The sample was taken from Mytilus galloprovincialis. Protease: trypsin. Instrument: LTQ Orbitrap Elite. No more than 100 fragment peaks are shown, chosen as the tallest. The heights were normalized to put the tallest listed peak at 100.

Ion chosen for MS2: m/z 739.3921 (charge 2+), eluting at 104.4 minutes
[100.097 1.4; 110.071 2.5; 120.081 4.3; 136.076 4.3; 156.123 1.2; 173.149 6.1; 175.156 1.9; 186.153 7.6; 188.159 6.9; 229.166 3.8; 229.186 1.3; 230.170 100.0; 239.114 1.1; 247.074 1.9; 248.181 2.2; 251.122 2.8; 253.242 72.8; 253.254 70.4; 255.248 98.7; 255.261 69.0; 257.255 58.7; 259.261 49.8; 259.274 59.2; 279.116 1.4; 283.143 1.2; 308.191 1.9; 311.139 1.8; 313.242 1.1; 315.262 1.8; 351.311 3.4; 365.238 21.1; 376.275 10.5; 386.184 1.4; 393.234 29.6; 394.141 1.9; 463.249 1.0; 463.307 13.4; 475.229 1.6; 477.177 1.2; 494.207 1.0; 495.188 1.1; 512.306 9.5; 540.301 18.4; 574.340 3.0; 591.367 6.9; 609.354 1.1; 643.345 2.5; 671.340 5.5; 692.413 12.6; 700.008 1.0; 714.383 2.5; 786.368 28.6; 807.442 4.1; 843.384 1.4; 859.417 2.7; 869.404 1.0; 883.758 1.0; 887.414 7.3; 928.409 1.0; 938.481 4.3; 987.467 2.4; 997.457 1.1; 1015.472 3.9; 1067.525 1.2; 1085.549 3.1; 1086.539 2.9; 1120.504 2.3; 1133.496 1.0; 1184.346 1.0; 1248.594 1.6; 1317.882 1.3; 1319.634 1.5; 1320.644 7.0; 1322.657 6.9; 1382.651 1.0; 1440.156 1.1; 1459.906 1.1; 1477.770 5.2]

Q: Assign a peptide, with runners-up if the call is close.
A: [TMT6plex]-YFMDTQSK[TMT6plex] [secure]

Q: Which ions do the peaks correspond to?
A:
230.17 → whole tag
393.23 → b1
786.37 → b4
365.24 → a1
540.30 → b2
463.31 → y2
692.41 → y4
376.28 → y1
512.31 → a2
887.41 → b5
591.37 → y3
671.34 → b3
1477.77 → prec
938.48 → y6
136.08 → imm(Y)
120.08 → imm(F)
807.44 → y5
1015.47 → b6
1085.55 → y7
574.34 → y3-NH3
859.42 → a5
643.35 → a3
394.14 → FMD internal
997.46 → b6-H2O
495.19 → FMDT internal
869.40 → b5-H2O

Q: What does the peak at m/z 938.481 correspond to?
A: m/z 938.481 corresponds to y6, i.e. the last 6 residues (MDTQSK), charge 1+.

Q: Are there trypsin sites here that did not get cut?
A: No site was missed.

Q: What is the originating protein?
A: Sialate O-acetylesterase (MGAL_10B088044, A0A8B6FQ59), residues 417 to 424.